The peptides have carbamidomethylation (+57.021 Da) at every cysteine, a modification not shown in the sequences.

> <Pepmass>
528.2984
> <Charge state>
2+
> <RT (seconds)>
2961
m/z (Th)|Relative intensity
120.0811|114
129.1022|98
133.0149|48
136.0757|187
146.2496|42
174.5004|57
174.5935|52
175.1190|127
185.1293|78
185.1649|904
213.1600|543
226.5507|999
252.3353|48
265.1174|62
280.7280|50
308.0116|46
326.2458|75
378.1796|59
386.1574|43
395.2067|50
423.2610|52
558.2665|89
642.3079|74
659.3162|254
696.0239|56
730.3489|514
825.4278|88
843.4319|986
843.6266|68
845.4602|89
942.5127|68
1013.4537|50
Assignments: 175.1190 y1, 395.2067 y3, 558.2665 y4, 659.3162 y5, 730.3489 y6, 843.4319 y7, 942.5127 y8, 213.1600 b2, 326.2458 b3, 378.1796 y3-NH3, 825.4278 y7-H2O, 185.1649 a2, 185.1293 internal LA, 265.1174 internal TY, 136.0757 Y immonium
What it could be: {"IVLATYYGR": "high, 99%"}
Mass error: +1.1 ppm | Neutral mass: 1054.582 Da | Residues whose order the peaks leave open: Y7-G8

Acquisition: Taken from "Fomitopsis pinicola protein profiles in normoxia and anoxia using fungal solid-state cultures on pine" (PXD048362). Biological source: Fomitopsis pinicola. The enzyme used for digestion was trypsin. Acquired on Orbitrap Exploris 480.